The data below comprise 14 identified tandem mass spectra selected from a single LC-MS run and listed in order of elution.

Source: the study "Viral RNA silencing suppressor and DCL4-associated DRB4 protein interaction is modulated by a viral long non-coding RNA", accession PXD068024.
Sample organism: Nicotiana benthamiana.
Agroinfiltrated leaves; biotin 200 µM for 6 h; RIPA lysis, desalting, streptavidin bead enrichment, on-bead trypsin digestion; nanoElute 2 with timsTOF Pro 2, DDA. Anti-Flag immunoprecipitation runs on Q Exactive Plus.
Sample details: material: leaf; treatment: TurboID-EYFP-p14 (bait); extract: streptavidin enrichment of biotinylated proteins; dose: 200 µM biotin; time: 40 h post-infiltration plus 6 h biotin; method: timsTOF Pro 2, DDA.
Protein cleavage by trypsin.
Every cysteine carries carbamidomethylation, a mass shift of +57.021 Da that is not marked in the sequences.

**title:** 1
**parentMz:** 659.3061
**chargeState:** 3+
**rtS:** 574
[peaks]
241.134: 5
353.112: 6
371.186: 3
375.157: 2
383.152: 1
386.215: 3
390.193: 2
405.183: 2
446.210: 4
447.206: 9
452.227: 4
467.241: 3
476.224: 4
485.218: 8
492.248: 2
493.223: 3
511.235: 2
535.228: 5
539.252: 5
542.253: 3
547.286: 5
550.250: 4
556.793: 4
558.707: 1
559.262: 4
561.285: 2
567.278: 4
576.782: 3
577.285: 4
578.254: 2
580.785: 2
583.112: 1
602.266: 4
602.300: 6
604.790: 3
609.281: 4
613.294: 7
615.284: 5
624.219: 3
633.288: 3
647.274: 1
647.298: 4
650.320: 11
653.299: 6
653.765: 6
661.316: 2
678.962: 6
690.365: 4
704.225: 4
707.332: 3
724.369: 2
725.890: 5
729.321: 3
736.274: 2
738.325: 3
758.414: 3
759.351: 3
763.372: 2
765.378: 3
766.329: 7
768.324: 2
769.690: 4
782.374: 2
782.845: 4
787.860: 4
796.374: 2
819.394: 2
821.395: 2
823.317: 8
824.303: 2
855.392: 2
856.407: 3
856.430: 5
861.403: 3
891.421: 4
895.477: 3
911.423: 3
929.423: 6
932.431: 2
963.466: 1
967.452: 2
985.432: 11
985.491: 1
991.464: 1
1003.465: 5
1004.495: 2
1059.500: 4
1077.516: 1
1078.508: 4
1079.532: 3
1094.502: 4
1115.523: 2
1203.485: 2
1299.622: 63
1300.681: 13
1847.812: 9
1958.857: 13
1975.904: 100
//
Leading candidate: KSEYEEPKPEYGSGYGR
Reliability: fairly high
Runners-up: -
Monoisotopic mass: 1974.8959 Da | Error: +0.3 ppm | Residues whose order the peaks leave open: S2-E6, P7-K8, P9-E10, Y11-G12, G14-R17
Ions assigned: 1975.904 = parent+, 985.432 = y9+, 1847.812 = y16+, 766.329 = b6+, 653.299 = parent-H2O+++, 539.252 = y5+, 782.845 = b14-NH3++, 452.227 = y4+, 609.281 = b10++, 759.351 = y7+, 493.223 = y9++, 375.157 = b6-NH3++, 661.316 = y12-H2O++, 991.464 = b8+

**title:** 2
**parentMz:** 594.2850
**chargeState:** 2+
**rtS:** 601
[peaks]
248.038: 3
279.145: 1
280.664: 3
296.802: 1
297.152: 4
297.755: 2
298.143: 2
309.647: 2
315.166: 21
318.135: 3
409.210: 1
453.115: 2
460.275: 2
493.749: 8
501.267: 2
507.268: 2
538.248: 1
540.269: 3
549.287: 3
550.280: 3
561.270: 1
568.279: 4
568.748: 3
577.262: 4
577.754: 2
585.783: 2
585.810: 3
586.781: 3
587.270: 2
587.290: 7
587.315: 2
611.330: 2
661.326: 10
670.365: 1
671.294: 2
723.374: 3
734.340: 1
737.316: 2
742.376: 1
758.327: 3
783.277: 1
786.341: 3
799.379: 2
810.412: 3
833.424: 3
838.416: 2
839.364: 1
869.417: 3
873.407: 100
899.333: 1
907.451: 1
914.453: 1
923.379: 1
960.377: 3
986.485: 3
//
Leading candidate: NSLPDGSNVER
Reliability: fairly high
Runners-up: -
Monoisotopic mass: 1186.5578 Da | Error: -2.0 ppm | Residues whose order the peaks leave open: N1-S2, P4-D5, G6-S7, N8-R11
Ions assigned: 873.407 = y8+, 315.166 = b3+, 661.326 = y6+, 493.749 = y9++, 297.152 = b3-H2O+, 986.485 = y9+, 298.143 = b3-NH3+, 671.294 = b7+

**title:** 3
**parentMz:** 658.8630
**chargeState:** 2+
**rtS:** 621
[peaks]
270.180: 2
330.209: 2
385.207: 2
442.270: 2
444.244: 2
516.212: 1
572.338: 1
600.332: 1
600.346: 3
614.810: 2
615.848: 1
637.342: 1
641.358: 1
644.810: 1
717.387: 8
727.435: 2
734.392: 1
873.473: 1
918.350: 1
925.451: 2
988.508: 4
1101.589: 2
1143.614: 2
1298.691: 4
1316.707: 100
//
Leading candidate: SKIDGVSSTPAVR
Reliability: fairly high
Runners-up: -
Monoisotopic mass: 1315.7096 Da | Error: +1.4 ppm | Residues whose order the peaks leave open: S1-K2, G5-V6, S7-T9, P10-R13
Ions assigned: 1316.707 = parent+, 717.387 = y7+, 988.508 = y10+, 442.270 = y4+, 444.244 = b4+, 1101.589 = y11+, 873.473 = y9+, 600.332 = b6+, 572.338 = a6+

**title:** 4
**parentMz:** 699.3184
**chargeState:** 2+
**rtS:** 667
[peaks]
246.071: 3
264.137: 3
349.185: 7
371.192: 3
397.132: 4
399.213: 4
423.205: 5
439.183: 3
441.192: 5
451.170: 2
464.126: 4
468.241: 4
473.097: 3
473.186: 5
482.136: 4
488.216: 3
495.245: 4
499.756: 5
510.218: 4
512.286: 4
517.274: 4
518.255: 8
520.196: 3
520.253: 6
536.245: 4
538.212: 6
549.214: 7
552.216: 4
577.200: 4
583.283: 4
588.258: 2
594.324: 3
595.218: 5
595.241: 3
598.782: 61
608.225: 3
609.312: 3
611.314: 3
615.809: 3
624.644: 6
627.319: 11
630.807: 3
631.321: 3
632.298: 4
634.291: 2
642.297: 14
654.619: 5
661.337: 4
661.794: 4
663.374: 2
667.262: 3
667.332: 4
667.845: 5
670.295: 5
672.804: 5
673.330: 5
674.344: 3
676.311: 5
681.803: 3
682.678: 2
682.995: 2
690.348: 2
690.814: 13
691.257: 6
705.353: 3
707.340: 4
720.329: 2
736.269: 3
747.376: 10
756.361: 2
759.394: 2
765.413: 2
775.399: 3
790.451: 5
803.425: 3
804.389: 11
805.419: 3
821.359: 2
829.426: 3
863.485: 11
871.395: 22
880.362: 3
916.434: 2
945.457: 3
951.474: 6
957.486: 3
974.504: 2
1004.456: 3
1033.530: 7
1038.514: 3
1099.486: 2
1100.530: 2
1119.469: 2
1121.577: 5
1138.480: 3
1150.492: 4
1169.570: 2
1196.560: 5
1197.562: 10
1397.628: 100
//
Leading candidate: NSPDIDEDLHSR
Reliability: high
Runners-up: -
Monoisotopic mass: 1396.6219 Da | Error: +0.3 ppm | Residues whose order the peaks leave open: D4-I5, H10-R12
Ions assigned: 1397.628 = parent+, 598.782 = y10++, 871.395 = y7+, 642.297 = y11++, 690.814 = parent-NH3++, 627.319 = y5+, 1196.560 = y10+, 473.186 = DIDE internal, 397.132 = b4-NH3+, 399.213 = y3+, 510.218 = b5-NH3+, 512.286 = y4+, 609.312 = y5-H2O+, 756.361 = y6+, 1119.469 = b10-NH3+, 1099.486 = y9+

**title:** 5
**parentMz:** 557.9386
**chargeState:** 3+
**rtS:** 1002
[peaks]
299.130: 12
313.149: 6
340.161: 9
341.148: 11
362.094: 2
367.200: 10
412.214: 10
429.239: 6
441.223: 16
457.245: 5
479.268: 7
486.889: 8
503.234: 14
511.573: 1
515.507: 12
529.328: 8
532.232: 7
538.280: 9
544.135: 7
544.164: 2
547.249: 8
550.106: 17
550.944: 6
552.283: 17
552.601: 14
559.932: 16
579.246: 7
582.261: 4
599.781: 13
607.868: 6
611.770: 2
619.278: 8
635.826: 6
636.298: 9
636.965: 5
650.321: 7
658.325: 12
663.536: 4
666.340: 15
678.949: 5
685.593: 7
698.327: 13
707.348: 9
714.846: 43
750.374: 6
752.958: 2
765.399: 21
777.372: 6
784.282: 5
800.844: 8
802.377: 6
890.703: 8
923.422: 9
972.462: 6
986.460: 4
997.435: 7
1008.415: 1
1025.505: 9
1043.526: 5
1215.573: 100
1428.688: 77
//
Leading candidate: SGVNVSSEFVQPHER
Reliability: fairly high
Runners-up: -
Monoisotopic mass: 1670.8012 Da | Error: -4.3 ppm | Residues whose order the peaks leave open: S1-V3, N4-V5, S6-F9, H13-R15
Ions assigned: 1215.573 = y10+, 1428.688 = y12+, 714.846 = y12++, 765.399 = y6+, 441.223 = y3+, 666.340 = y5+, 599.781 = y10-NH3++, 341.148 = b4-NH3+, 340.161 = b4-H2O+, 538.280 = y4+, 457.245 = b5+

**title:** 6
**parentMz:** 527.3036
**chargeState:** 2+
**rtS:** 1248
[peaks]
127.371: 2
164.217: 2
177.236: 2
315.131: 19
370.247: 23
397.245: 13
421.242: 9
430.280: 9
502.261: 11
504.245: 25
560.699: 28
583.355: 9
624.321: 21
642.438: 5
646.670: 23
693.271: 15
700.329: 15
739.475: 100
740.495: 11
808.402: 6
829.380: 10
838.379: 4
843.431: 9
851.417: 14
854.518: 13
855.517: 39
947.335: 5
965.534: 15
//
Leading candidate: AQDPLVVGVR
Reliability: fairly high
Runners-up: -
Monoisotopic mass: 1052.5978 Da | Error: -4.9 ppm | Residues whose order the peaks leave open: A1-Q2, L5-V6, V7-R10
Ions assigned: 739.475 = y7+, 370.247 = y7++, 315.131 = b3+, 965.534 = y9-NH3+, 854.518 = y8+, 430.280 = y4+, 642.438 = y6+

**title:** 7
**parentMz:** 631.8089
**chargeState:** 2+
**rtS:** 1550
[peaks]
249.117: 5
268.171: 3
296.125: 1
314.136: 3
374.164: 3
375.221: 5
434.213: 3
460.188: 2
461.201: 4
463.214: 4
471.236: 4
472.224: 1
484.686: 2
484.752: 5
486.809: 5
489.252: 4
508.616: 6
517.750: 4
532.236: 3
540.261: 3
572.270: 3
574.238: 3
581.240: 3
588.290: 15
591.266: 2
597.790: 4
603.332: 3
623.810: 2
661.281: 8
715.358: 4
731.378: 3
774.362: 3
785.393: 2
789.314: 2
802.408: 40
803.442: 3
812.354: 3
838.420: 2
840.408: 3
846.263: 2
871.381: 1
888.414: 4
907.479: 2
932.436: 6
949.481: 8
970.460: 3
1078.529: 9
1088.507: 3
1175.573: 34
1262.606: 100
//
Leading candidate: SPEFAEINPMK
Reliability: high
Runners-up: -
Monoisotopic mass: 1261.6013 Da | Error: +1.6 ppm | Residues whose order the peaks leave open: P9-K11
Ions assigned: 1262.606 = parent+, 802.408 = y7+, 1175.573 = y10+, 588.290 = y10++, 1078.529 = y9+, 949.481 = y8+, 661.281 = b6+, 932.436 = y8-NH3+, 461.201 = b4+, 888.414 = b8+, 471.236 = y4-H2O+, 489.252 = y4+, 774.362 = b7+, 314.136 = b3+, 532.236 = b5+, 731.378 = y6+, 785.393 = y7-NH3+, 472.224 = y4-NH3+, 296.125 = b3-H2O+, 871.381 = b8-NH3+

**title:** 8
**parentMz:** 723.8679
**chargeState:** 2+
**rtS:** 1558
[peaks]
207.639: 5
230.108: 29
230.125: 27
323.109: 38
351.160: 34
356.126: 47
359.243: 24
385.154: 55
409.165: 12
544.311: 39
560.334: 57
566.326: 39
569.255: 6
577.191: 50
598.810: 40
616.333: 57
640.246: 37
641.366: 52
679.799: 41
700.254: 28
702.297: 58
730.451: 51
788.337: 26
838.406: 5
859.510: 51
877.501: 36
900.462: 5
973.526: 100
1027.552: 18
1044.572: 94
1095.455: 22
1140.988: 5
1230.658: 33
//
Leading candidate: DTWANEAVAQTIK
Reliability: fairly high
Runners-up: -
Monoisotopic mass: 1445.7151 Da | Error: +4.3 ppm | Residues whose order the peaks leave open: D1-T2, N5-E6, A7-V8, A9-K13
Ions assigned: 973.526 = y9+, 1044.572 = y10+, 560.334 = y5+, 385.154 = b3-H2O+, 730.451 = y7+, 1230.658 = y11+, 700.254 = b6-NH3+, 1027.552 = y10-NH3+

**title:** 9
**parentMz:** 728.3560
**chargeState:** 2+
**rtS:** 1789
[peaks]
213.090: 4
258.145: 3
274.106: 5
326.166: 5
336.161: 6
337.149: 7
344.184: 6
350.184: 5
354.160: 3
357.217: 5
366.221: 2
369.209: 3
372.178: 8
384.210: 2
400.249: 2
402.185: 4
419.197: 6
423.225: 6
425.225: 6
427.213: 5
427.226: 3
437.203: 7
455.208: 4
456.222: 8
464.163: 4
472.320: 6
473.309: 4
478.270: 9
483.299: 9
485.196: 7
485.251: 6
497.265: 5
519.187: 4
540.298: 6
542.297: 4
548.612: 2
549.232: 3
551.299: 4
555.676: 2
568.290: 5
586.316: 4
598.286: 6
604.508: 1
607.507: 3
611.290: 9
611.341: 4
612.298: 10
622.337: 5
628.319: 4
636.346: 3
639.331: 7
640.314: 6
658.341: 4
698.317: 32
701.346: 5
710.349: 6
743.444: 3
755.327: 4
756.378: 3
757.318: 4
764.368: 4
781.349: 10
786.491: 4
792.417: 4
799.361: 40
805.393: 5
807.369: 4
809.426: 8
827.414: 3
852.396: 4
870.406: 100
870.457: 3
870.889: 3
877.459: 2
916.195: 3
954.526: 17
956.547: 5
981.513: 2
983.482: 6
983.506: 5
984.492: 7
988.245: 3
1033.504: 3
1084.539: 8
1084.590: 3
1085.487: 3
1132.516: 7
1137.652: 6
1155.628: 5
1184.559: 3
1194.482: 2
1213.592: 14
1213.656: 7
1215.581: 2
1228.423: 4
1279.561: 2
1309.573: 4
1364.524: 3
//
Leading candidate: ELETLATSGMFEK
Reliability: high
Runners-up: -
Monoisotopic mass: 1454.6963 Da | Error: +0.8 ppm | Residues whose order the peaks leave open: E1-L2, G9-M10, F11-E12
Ions assigned: 870.406 = y8+, 799.361 = y7+, 698.317 = y6+, 1213.592 = y11+, 781.349 = y7-H2O+, 611.290 = y5+, 372.178 = b3+, 1084.539 = y10+, 639.331 = b6-H2O+, 984.492 = y9+ iso1, 983.482 = y9+, 344.184 = a3+, 423.225 = y3+, 598.286 = y11-H2O++, 568.290 = b5-H2O+, 586.316 = b5+, 455.208 = b4-H2O+, 1309.573 = b12+, 852.396 = y8-H2O+, 354.160 = b3-H2O+, 1033.504 = b10+, 827.414 = b8-H2O+, 258.145 = y2-H2O+

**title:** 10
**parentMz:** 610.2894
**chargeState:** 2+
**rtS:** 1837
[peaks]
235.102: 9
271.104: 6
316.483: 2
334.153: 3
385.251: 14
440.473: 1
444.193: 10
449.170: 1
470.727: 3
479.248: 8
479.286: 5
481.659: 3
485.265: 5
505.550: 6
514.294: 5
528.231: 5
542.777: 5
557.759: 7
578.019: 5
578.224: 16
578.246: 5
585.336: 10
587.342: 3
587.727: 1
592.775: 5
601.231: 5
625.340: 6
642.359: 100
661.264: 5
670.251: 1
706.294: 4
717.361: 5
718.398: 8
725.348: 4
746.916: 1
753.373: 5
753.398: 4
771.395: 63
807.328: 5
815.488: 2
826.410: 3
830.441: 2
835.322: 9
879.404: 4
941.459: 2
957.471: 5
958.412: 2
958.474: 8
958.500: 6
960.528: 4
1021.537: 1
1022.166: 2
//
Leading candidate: DFWEGAEPLR
Reliability: high
Runners-up: -
Monoisotopic mass: 1218.5669 Da | Error: -2.2 ppm | Residues whose order the peaks leave open: D1-F2, P8-R10
Ions assigned: 642.359 = y6+, 771.395 = y7+, 578.224 = b4+, 385.251 = y3+, 585.336 = y5+, 835.322 = b7+, 479.248 = y8++, 625.340 = y6-NH3+, 957.471 = y8+, 514.294 = y4+, 807.328 = a7+, 753.398 = y7-H2O+, 706.294 = b6+, 470.727 = y8-NH3++, 334.153 = FW internal

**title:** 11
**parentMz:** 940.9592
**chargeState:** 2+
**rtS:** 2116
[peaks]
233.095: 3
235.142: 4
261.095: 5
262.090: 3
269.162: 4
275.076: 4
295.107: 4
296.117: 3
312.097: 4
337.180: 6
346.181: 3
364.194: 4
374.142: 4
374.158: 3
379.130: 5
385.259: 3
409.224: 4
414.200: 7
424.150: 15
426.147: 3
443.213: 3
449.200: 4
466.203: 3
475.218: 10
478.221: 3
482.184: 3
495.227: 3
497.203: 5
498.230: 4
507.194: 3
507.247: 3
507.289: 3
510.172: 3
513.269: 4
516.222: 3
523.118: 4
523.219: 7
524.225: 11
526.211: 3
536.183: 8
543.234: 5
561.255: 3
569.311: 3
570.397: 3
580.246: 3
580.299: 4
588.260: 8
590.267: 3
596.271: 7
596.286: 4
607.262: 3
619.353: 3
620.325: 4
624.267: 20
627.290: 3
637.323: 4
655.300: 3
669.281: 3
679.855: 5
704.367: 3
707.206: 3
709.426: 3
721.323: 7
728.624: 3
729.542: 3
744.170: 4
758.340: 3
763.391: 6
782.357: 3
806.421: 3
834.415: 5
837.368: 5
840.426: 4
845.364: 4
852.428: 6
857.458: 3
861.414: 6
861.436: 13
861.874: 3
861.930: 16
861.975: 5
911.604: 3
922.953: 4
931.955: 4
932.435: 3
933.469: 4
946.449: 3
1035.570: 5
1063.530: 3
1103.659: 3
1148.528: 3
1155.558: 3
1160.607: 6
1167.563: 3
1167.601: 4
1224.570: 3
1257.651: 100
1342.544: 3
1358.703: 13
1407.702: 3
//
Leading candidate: EMYVTPPDTDIYAIPR
Reliability: high
Runners-up: -
Monoisotopic mass: 1879.9026 Da | Error: +0.7 ppm | Residues whose order the peaks leave open: E1-M2, D8-I11, Y12-A13, I14-R16
Ions assigned: 1257.651 = y11+, 624.267 = b5+, 424.150 = b3+, 1358.703 = y12+, 523.219 = b4+, 721.323 = b6+, 1160.607 = y10+, 261.095 = b2+, 679.855 = y12++, 931.955 = parent-H2O++, 620.325 = y11-H2O++, 932.435 = parent-NH3++, 495.227 = a4+, 1063.530 = y9+, 385.259 = y3+, 233.095 = a2+, 619.353 = y5+

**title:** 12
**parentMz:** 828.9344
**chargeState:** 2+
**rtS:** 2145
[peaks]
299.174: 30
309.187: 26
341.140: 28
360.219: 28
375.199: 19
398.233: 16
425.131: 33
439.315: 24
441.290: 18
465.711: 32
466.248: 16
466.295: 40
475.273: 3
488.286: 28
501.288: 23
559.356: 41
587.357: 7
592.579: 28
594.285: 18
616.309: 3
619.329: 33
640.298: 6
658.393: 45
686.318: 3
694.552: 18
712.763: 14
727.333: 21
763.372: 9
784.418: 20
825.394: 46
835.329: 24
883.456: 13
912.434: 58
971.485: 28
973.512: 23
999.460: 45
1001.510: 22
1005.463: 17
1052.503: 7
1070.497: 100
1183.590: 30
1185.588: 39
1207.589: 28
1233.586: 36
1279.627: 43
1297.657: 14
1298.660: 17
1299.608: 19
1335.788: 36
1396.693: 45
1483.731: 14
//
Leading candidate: IFVGGLASSVTESDFK
Reliability: fairly high
Runners-up: -
Monoisotopic mass: 1655.8407 Da | Error: +8.2 ppm | Residues whose order the peaks leave open: I1-F2, V3-G5, V10-K16
Ions assigned: 1070.497 = y10+, 912.434 = y8+, 825.394 = y7+, 999.460 = y9+, 658.393 = b7+, 1396.693 = y14+, 1279.627 = y13-H2O+, 559.356 = a6+, 299.174 = GGLA internal, 1183.590 = y11+, 763.372 = y15-H2O++, 1052.503 = y10-H2O+, 587.357 = b6+

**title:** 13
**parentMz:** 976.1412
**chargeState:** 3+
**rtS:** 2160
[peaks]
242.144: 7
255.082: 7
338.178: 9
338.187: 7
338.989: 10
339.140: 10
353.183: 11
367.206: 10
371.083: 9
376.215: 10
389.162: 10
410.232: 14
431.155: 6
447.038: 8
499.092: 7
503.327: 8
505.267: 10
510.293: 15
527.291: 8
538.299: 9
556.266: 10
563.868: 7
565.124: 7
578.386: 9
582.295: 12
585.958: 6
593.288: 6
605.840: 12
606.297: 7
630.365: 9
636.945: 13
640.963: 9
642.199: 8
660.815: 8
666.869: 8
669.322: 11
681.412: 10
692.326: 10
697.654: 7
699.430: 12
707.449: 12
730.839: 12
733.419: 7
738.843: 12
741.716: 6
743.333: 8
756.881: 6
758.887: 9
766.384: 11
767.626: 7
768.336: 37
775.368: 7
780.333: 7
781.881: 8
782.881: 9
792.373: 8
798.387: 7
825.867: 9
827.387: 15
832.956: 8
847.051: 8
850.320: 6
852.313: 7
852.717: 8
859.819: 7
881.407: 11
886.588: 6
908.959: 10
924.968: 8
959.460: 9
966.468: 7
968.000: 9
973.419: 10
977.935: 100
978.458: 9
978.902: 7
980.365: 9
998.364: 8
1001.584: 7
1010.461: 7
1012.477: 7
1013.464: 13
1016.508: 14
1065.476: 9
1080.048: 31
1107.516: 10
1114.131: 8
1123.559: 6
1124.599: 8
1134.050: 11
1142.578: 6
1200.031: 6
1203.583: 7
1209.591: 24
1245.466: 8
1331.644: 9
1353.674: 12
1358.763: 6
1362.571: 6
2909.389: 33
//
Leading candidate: YLVETGESNSPGLEIQVTQLSNNDYR
Reliability: fairly high
Runners-up: -
Monoisotopic mass: 2925.3992 Da | Error: +0.9 ppm | Residues whose order the peaks leave open: Y1-E4, T5-E7, S8-I15, V17-Q19, S21-D24, Y25-R26
Ions assigned: 768.336 = y6+, 1209.591 = y10+, 669.322 = y11++, 881.407 = y7+, 505.267 = b4+, 338.178 = y2+, 660.815 = y11-NH3++, 792.373 = b7+, 781.881 = y13-NH3++, 1123.559 = y20-H2O++

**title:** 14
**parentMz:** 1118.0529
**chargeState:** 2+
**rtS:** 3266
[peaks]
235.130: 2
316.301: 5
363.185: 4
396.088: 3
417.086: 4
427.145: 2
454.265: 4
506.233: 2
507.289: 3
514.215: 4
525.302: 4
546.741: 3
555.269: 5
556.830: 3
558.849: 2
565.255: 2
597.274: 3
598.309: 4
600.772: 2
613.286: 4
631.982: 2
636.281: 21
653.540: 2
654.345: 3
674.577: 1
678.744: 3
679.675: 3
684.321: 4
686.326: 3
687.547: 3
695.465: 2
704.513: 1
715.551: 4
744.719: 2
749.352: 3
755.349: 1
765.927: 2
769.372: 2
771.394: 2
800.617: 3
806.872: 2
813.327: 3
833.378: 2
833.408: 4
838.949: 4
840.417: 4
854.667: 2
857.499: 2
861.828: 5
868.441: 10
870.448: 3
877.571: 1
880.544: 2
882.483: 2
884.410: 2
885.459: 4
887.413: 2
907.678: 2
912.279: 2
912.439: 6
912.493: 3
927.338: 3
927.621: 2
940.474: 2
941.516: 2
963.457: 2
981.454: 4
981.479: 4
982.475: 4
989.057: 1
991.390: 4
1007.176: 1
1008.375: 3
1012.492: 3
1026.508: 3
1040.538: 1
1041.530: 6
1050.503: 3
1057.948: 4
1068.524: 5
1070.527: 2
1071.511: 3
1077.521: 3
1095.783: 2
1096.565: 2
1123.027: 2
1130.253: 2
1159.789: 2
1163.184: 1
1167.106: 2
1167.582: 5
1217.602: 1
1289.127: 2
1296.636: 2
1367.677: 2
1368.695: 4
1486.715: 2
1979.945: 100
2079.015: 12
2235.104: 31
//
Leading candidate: GVVPTAEDVAEAALYLASDESK
Reliability: high
Runners-up: -
Monoisotopic mass: 2234.0954 Da | Error: -1.9 ppm | Residues whose order the peaks leave open: G1-V2, P4-T5, A13-L14, S18-D19, E20-K22
Ions assigned: 1979.945 = y19+, 2235.104 = parent+, 636.281 = y6+, 2079.015 = y20+, 868.441 = b9+, 912.439 = y8+, 1167.582 = y11+, 1068.524 = b11+, 613.286 = PTAEDV internal, 454.265 = b5+, 514.215 = PTAED internal, 525.302 = b6+, 363.185 = y3+, 981.479 = y19-H2O++, 1050.503 = b11-H2O+, 507.289 = b6-H2O+, 654.345 = b7+, 1296.636 = y12+, 1367.677 = y13+, 565.255 = y5+, 1096.565 = y10+, 769.372 = b8+, 1486.715 = b15+